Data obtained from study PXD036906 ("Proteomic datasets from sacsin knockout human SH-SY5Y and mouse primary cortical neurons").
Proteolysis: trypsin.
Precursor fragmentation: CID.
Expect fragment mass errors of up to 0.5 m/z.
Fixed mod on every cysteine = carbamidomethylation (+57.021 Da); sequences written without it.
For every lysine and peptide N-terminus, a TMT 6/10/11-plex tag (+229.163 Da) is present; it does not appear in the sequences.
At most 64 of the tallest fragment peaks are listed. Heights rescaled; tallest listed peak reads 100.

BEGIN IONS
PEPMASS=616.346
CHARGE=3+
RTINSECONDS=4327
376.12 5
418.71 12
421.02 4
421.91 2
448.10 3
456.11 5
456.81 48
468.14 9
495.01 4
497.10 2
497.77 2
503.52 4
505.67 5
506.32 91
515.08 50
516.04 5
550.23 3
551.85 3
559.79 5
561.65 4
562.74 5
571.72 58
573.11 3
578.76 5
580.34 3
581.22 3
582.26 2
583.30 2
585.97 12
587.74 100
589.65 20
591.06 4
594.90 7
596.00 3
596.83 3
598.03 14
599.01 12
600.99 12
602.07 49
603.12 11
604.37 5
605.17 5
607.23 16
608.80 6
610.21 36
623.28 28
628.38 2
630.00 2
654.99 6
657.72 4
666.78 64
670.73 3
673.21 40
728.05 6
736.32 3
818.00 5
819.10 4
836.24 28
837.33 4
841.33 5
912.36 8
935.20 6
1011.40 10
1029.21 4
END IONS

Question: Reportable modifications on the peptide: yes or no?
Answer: No modification to report.

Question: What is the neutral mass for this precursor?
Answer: 1846.016 Da, which is the difference m/z − 1.00728 multiplied by 3.

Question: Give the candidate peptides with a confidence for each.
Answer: LLSQGLAVYASPENR (0.99)

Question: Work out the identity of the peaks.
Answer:
ion	m/z
b9(2+)	587.74
b8(2+)	506.32
b11(2+)	666.78
y4	515.08
y5	602.07
b7(2+)	456.81
y6	673.21
precursor-H2O(3+)	610.21
b10(2+)	623.28
y7	836.24
y7(2+)	418.71
y5 iso1	603.12
b8	1011.40
y8(2+)	468.14
b7	912.36
y8	935.20
y4 iso1	516.04
b6	841.33
b2	456.11
y7 iso1	837.33

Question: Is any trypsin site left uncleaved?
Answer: It has none.